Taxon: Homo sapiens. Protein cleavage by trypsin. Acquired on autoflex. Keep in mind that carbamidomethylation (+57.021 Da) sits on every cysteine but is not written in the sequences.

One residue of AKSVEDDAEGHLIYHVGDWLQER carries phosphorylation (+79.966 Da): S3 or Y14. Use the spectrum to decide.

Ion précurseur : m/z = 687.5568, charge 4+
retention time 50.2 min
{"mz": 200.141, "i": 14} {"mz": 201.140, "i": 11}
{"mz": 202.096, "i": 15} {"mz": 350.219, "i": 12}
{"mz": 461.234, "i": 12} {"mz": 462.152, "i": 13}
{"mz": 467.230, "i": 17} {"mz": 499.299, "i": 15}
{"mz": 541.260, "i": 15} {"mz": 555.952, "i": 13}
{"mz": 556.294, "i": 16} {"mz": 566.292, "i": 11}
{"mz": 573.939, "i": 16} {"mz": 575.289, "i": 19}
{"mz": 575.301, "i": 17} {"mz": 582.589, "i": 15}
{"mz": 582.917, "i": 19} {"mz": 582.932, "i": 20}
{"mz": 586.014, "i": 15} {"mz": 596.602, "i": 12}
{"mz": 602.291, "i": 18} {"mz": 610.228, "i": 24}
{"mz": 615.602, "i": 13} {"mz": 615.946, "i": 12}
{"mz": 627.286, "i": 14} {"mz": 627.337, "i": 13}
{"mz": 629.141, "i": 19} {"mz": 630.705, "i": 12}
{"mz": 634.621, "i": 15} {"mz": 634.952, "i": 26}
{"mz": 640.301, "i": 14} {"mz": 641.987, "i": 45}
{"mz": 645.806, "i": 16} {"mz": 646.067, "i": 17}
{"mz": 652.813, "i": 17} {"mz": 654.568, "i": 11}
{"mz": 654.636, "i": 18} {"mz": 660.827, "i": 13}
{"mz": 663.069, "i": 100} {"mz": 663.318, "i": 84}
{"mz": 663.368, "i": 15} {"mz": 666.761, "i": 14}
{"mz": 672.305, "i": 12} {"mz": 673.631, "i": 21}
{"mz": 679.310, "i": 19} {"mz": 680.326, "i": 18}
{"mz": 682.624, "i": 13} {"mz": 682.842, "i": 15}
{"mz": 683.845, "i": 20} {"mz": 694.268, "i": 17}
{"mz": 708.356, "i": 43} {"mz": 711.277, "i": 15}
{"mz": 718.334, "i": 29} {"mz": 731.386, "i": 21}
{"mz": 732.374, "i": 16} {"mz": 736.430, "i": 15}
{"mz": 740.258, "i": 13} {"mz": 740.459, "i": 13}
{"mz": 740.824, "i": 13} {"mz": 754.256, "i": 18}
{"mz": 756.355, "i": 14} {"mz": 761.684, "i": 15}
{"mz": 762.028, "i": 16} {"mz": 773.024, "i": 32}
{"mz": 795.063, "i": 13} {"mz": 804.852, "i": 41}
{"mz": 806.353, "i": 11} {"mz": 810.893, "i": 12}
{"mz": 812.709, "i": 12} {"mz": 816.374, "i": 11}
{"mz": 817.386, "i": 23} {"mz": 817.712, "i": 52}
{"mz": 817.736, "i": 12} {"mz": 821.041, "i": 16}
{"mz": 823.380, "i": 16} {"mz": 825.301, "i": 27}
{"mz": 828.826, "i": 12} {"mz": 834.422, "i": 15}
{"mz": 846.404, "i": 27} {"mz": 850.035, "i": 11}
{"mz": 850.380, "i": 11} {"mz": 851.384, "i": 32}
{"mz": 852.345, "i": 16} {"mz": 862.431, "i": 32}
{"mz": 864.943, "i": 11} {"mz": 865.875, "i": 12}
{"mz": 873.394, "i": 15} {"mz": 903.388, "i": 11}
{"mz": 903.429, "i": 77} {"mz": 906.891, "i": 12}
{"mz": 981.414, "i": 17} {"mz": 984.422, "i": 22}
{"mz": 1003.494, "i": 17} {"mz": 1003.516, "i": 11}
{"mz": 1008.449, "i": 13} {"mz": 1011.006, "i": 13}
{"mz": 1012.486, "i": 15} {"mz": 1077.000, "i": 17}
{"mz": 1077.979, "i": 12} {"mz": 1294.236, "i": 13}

The modification sits at S3, so the peptide is AKS(+79.97)VEDDAEGHLIYHVGDWLQER. Ion evidence (y11^2 at 708.356, y18^3 at 718.334 and b7 at 825.301) fits S3, not Y14.

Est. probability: 90%
Alternative assignments: AKSVEDDAEGHLIY(+79.97)HVGDWLQER (prob. 5%)
Interpreted peaks (first sequence):
- y5, 731.39
- y6, 846.40
- y7, 903.43
- y11^2, 708.36
- y13^3, 555.95
- y18^2, 1077.00
- y18^3, 718.33
- y21^3, 850.04
- b2, 200.14
- b7, 825.30
- b11^2, 610.23
- b14^2, 804.85
- b15^2, 873.39
- b15^3, 582.59
- b16^3, 615.60
- b17^3, 634.62
- b10-98, 984.42
- parent-98^4, 663.07
- b17^3 M+1, 634.95
- parent-98^4 M+1, 663.32